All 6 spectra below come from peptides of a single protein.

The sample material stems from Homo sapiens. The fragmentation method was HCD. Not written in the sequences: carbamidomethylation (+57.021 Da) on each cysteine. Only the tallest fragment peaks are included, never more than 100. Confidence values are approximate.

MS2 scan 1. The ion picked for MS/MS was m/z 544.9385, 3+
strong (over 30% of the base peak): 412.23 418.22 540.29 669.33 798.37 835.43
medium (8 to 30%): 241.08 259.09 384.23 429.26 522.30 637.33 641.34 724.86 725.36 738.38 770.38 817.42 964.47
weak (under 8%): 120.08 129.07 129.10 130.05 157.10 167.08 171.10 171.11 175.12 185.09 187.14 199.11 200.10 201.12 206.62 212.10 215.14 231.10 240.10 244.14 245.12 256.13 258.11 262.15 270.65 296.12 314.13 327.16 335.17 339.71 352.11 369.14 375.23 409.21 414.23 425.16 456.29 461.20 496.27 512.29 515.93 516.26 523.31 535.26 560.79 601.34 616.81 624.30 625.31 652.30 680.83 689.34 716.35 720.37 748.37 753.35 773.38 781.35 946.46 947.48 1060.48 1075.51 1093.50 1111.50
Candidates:
- RSPAQEEPTDFLSR: 0.99
Ions assigned: 120.08 Imm-F, 167.08 SP-H2O internal, 171.10 b3^2+, 171.11 PT-CO internal, 175.12 y1, 185.09 SP internal, 199.11 PT internal, 200.10 AQ internal, 201.12 LS internal, 206.62 b4^2+, 231.10 EE-CO internal, 240.10 QE-H2O internal, 241.08 EE-H2O internal, 244.14 b2, 245.12 y2-NH3, 256.13 SPA internal, 258.11 QE internal, 259.09 EE internal, 262.15 y2, 270.65 b5^2+, 296.12 PTD-H2O internal, 314.13 PTD internal, 335.17 b6^2+, 375.23 y3, 384.23 a4, 409.21 y7-H2O^2+, 412.23 b4, 418.22 y7^2+, 461.20 PTDF internal, 512.29 a5, 522.30 y4, 540.29 b5, 637.33 y5, 641.34 a6, 652.30 b6-NH3, 669.33 b6, 720.37 y6-H2O, 738.38 y6, 770.38 a7, 781.35 b7-NH3, 798.37 b7, 817.42 y7-H2O, 835.43 y7, 946.46 y8-H2O, 964.47 y8, 1075.51 y9-H2O, 1111.50 b10

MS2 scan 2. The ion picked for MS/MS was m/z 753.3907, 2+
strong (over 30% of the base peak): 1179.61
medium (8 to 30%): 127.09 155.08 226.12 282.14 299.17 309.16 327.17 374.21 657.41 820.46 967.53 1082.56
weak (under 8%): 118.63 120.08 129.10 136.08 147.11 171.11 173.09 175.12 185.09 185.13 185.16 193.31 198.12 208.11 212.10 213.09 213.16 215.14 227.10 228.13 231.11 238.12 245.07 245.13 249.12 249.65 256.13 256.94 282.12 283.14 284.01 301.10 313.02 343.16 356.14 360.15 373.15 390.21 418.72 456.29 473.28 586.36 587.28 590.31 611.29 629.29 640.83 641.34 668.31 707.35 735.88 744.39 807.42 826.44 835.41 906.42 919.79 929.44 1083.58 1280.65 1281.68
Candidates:
- GPATPDFYALVAQR: 0.99
Ions assigned: 120.08 Imm-F, 127.09 a2, 136.08 Imm-Y, 155.08 b2, 171.11 VA internal, 173.09 AT internal, 175.12 y1, 185.09 PD-CO internal, 185.13 AL internal, 185.16 LV-CO internal, 198.12 a3, 208.11 b3-H2O, 213.09 PD internal, 213.16 LV internal, 226.12 b3, 299.17 a4, 309.16 b4-H2O, 327.17 b4, 360.15 PDF internal, 374.21 y3, 473.28 y4, 586.36 y5, 590.31 y10^2+, 629.29 PATPDF internal, 640.83 y11^2+, 657.41 y6, 668.31 b7-H2O, 744.39 prec-H2O^2+, 820.46 y7, 967.53 y8, 1082.56 y9, 1179.61 y10, 1280.65 y11

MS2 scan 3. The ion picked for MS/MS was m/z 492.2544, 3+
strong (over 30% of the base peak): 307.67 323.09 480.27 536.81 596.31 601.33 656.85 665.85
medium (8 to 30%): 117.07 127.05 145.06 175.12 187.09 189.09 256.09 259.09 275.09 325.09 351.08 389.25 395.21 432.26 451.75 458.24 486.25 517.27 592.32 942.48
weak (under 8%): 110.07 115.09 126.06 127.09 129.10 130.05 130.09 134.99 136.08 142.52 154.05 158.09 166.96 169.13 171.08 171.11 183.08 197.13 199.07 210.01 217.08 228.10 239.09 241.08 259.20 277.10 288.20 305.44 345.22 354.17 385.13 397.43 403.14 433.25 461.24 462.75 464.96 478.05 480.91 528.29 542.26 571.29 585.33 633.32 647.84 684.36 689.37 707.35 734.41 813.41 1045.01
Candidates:
- GSEELGLREDTLR: 0.99
Ions assigned: 117.07 a2, 127.05 b2-H2O, 145.06 b2, 158.09 y1-NH3, 171.11 LG internal, 175.12 y1, 189.09 SE-CO internal, 199.07 SE-H2O internal, 217.08 SE internal, 241.08 EE-H2O internal, 256.09 b3-H2O, 259.09 EE internal, 288.20 y2, 385.13 b4-H2O, 389.25 y3, 395.21 y6^2+, 403.14 b4, 451.75 y7^2+, 480.27 y8^2+, 528.29 y9-NH3^2+, 536.81 y9^2+, 592.32 y10-H2O^2+, 601.33 y10^2+, 633.32 y5, 656.85 y11-H2O^2+, 665.85 y11^2+

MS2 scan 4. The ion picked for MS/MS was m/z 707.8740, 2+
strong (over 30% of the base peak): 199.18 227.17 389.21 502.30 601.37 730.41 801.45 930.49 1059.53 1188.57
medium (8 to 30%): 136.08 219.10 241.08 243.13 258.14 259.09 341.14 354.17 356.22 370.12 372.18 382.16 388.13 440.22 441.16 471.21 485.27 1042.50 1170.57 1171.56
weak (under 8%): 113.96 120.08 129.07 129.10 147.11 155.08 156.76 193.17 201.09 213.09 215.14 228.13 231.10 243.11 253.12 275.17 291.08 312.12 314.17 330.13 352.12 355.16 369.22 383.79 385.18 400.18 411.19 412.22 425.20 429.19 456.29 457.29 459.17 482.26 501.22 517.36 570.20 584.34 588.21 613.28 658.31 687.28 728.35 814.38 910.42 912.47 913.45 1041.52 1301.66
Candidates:
- LLEEEAEVINQK: 0.99
Ions assigned: 129.10 y1-H2O, 147.11 y1, 199.18 a2, 201.09 EA internal, 215.14 LE-CO internal, 227.17 b2, 228.13 IN internal, 231.10 EE-CO internal, 241.08 EE-H2O internal, 243.11 NQ internal, 243.13 LE internal, 258.14 y2-NH3, 259.09 EE internal, 275.17 y2, 312.12 EEA-H2O internal, 330.13 EEA internal, 356.22 b3, 370.12 EEE-H2O internal, 372.18 y3-NH3, 388.13 EEE internal, 389.21 y3, 459.17 EEEA internal, 485.27 b4, 501.22 LEEE internal, 502.30 y4, 584.34 y5-NH3, 601.37 y5, 730.41 y6, 801.45 y7, 814.38 b7, 912.47 y8-H2O, 913.45 b8, 930.49 y8, 1041.52 y9-H2O, 1042.50 y9-NH3, 1059.53 y9, 1170.57 y10-H2O, 1171.56 y10-H2O isotope, 1188.57 y10, 1301.66 y11

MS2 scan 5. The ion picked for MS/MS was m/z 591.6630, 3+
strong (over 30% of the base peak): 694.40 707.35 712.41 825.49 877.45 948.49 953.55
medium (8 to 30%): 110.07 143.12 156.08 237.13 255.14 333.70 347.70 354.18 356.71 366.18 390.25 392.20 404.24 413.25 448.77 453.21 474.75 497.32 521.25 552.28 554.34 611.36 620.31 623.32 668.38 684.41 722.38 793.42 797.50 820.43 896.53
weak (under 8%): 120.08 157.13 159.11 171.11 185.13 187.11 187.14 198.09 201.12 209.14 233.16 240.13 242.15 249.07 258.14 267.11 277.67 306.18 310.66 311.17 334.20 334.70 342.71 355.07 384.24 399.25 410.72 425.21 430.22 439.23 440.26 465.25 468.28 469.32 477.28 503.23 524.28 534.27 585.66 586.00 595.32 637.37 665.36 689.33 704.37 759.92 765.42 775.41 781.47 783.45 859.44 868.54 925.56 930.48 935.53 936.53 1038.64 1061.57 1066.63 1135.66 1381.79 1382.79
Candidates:
- RVAGLGGTLAGLSVEHVH: 0.99
Ions assigned: 110.07 Imm-H, 120.08 b2-NH3^2+, 143.12 VA-CO internal, 156.08 y1, 157.13 LA-CO internal, 159.11 SV-CO internal, 171.11 VA internal, 185.13 LA internal, 187.11 SV internal, 201.12 LS internal, 237.13 y2-H2O, 240.13 GLS-H2O internal, 242.15 AGL internal, 255.14 y2, 258.14 GLS internal, 267.11 EH internal, 277.67 b6^2+, 306.18 b7^2+, 310.66 y5^2+, 347.70 b8-H2O^2+, 354.18 y6^2+, 356.71 b8^2+, 366.18 VEH internal, 384.24 b4, 392.20 y3, 404.24 b9-H2O^2+, 410.72 y7^2+, 413.25 b9^2+, 430.22 y8-H2O^2+, 439.23 y8^2+, 448.77 b10^2+, 453.21 SVEH internal, 465.25 VEHV internal, 468.28 b11-H2O^2+, 469.32 a5, 474.75 y9^2+, 477.28 b11^2+, 497.32 b5, 503.23 y4-H2O, 521.25 y4, 554.34 b6, 585.66 prec-H2O^3+, 611.36 b7, 620.31 y5, 684.41 a8, 689.33 y6-H2O, 694.40 b8-H2O, 707.35 y6, 712.41 b8, 759.92 b16^2+, 797.50 a9, 820.43 y7, 825.49 b9, 859.44 y8-H2O, 868.54 a10, 877.45 y8, 896.53 b10, 925.56 a11, 930.48 y9-H2O, 935.53 b11-H2O, 936.53 b11-H2O isotope, 948.49 y9, 953.55 b11, 1038.64 a12, 1061.57 y10, 1066.63 b12, 1135.66 b13-H2O, 1381.79 b15, 1382.79 b15 isotope

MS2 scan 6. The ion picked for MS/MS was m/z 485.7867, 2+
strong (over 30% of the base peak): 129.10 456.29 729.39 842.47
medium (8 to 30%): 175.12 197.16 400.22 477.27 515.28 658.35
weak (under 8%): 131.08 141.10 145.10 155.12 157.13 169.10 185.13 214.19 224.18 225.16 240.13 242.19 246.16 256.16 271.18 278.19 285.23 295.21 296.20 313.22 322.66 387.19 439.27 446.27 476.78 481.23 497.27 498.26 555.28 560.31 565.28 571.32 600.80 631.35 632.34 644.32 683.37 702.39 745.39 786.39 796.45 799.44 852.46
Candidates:
- KLASDPALR: 0.99
Ions assigned: 141.10 PA-CO internal, 157.13 LA-CO internal, 169.10 PA internal, 175.12 y1, 185.13 LA internal, 214.19 a2, 224.18 b2-H2O, 225.16 b2-NH3, 242.19 b2, 271.18 y2-NH3, 285.23 a3, 295.21 b3-H2O, 296.20 b3-NH3, 313.22 b3, 387.19 LASD internal, 439.27 y4-NH3, 456.29 y4, 476.78 prec-H2O^2+, 477.27 prec-NH3^2+, 497.27 b5-H2O, 498.26 b5-NH3, 515.28 b5, 571.32 y5, 658.35 y6, 683.37 b7, 729.39 y7, 796.45 b8, 842.47 y8

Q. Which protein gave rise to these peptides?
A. Bcl-2-like protein 12 (BCL2L12, Q9HB09).

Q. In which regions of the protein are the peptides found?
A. GSEELGLREDTLR (3-15), RSPAQEEPTDFLSR (36-49), GPATPDFYALVAQR (84-97), LLEEEAEVINQK (132-143), KLASDPALR (143-151), RVAGLGGTLAGLSVEHVH (205-222).

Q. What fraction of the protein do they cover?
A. Of the 250 residues in the protein, the peptides cover 79, or 32%.